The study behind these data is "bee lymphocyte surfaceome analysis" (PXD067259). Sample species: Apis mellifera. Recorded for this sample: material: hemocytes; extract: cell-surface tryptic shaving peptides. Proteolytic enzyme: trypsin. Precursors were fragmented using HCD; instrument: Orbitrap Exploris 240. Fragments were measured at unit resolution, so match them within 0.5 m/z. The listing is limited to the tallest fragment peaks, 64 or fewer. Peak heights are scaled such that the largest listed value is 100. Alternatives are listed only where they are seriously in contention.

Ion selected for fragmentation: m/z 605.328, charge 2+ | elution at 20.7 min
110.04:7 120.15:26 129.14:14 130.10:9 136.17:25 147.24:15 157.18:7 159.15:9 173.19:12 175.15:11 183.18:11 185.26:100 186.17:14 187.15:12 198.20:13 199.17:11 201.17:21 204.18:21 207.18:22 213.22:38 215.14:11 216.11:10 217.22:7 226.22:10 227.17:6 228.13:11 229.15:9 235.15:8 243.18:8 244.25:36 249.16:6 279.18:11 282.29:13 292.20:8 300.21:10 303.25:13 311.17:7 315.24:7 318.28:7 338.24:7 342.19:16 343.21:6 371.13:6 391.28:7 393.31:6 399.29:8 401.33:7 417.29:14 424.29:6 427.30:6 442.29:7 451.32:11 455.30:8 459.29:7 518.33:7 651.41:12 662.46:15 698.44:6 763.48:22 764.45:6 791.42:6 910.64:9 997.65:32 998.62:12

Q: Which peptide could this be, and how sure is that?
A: VLSFTGSTNVGK, firm

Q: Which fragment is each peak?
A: 185.26 a2 | 213.22 b2 | 997.65 y10 | 120.15 imm(F) | 763.48 y8 | 204.18 y2 | 662.46 y7 | 147.24 y1 | 417.29 y4 | 129.14 y1-H2O | 303.25 y3 | 282.29 b3-H2O | 998.62 y10 13C | 300.21 b3 | 910.64 y9 | 399.29 y4-H2O | 518.33 y5 | 764.45 y8 13C

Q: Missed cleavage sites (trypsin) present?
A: None.

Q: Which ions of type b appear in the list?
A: b2 and b3.

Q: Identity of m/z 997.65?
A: You are looking at y10 at m/z 997.65, which corresponds to the last 10 residues (SFTGSTNVGK), charge 1+.